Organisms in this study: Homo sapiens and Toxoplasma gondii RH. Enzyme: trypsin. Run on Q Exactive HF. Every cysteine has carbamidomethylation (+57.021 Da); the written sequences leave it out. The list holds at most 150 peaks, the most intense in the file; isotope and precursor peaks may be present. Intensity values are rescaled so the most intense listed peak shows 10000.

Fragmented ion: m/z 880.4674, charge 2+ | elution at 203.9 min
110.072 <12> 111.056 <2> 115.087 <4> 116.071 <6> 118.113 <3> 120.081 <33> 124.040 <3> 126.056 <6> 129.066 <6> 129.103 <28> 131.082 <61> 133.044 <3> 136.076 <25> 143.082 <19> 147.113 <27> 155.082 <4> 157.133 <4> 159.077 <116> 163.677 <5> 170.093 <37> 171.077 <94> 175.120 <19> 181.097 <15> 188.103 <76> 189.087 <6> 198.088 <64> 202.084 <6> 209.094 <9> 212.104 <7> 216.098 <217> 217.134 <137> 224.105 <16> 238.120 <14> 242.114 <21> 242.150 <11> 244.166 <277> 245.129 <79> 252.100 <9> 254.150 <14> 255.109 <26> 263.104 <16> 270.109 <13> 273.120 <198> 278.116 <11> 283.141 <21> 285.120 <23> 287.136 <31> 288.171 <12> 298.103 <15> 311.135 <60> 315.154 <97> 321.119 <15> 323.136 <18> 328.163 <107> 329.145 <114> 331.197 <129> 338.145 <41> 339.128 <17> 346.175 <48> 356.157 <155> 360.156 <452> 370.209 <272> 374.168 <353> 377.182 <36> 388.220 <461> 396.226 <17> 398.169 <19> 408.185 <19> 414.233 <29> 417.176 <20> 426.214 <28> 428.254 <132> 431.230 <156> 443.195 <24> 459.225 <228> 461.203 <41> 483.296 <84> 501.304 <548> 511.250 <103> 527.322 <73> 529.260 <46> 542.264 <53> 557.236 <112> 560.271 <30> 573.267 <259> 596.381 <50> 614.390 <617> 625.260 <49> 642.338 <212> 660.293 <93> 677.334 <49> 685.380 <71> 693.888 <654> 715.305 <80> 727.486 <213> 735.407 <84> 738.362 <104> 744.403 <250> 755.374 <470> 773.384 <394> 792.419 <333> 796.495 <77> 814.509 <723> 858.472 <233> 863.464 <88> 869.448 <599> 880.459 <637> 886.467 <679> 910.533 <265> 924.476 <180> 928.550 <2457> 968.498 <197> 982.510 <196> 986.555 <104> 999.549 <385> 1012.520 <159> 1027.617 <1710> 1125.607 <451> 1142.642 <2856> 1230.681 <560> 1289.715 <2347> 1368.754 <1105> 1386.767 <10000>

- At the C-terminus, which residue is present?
  K, lysine.

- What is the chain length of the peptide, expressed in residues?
  Number of residues: 17.

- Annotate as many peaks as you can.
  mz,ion
120.081,imm(F)
129.103,y1-H2O
131.082,a2
147.113,y1
159.077,b2
188.103,int. NT-CO
198.088,int. NT-H2O
202.084,int. NS
216.098,int. NT
217.134,int. PF-CO
224.105,int. GSP-H2O
242.114,int. GSP
244.166,y2
245.129,int. PF
255.109,b3-H2O
263.104,int. FD
273.120,b3
287.136,int. ANT
329.145,int. DVN
331.197,y3
346.175,a4
356.157,b4-H2O
360.156,int. PFD
370.209,y4-H2O
374.168,b4
388.220,y4
414.233,int. VNSL
428.254,int. NSLL
459.225,int. PFDV
461.203,int. TPFD
483.296,y5-H2O
501.304,y5
573.267,int. PFDVN
596.381,y6-H2O
614.390,y6
685.380,y13-NH3^2
693.888,y13^2
715.305,b7-H2O
735.407,y14-H2O^2
792.419,y15-H2O^2
796.495,y8-H2O
814.509,y8
910.533,y9-H2O
928.550,y9
1027.617,y10
1142.642,y11
1289.715,y12
1368.754,y13-H2O
1386.767,y13

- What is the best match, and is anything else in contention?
  SANTPFDVNSLLIGSPK
Conf.: 0.99

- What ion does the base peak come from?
  That's y13 at m/z 1386.767, in other words the last 13 residues (PFDVNSLLIGSPK), charge 1+.

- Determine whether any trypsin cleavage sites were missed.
  Zero.

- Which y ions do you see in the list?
  y1, y2, y3, y4, y5, y6, y8, y9, y10, y11, y12 and y13.